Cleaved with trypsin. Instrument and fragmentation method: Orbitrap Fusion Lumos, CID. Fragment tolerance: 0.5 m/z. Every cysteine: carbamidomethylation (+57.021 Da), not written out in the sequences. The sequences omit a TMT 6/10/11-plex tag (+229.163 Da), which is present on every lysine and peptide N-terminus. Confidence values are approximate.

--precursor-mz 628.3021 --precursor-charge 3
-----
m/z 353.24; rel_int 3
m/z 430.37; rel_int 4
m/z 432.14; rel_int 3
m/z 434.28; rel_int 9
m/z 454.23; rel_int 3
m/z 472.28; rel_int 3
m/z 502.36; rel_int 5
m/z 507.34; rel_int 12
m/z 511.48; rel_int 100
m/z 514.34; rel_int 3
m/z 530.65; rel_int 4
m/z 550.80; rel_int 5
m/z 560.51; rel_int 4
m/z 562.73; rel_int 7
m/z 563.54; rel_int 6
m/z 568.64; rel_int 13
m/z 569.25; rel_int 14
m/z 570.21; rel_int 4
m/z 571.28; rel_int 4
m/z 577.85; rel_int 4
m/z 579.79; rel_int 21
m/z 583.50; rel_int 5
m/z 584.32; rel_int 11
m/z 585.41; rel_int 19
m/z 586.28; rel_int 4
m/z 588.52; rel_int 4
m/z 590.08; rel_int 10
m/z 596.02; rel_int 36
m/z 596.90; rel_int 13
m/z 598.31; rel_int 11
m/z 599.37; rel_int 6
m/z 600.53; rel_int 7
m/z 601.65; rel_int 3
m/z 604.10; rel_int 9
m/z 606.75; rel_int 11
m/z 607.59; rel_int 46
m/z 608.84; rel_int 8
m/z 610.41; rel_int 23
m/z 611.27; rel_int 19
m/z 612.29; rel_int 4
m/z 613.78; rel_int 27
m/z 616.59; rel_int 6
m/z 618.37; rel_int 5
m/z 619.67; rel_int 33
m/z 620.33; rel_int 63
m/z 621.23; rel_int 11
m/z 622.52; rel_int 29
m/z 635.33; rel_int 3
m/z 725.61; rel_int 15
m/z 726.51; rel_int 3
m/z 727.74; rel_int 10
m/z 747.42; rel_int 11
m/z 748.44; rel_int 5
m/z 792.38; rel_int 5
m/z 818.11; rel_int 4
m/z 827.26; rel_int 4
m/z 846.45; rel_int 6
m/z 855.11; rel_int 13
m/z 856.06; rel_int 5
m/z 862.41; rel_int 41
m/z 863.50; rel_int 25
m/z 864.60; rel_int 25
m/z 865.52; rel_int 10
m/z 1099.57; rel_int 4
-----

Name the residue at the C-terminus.
That is arginine (R).

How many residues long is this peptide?
It has 16 residues.

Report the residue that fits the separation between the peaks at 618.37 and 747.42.
The step is 129.05; glutamate (E) has residue mass 129.04 and matches it.

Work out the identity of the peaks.
434.28 y4, 620.33 y6 +GE, 511.48 y10++, 569.25 y11++ +D, 727.74 y14++ +TSE, 430.37 b2 +AE, 618.37 b4 +TS, 747.42 b5 +E, 862.41 b6 +D, 725.61 b12++, 855.11 b15++ +TTG, 622.52 precursor-H2O+++, 621.23 y6 iso1, 748.44 b5 iso1

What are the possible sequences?
1. AETSEDSASRGETTGR (0.99)

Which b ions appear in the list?
b2, b4, b5, b6, b12 and b15.

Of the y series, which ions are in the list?
y4, y6, y10, y11 and y14.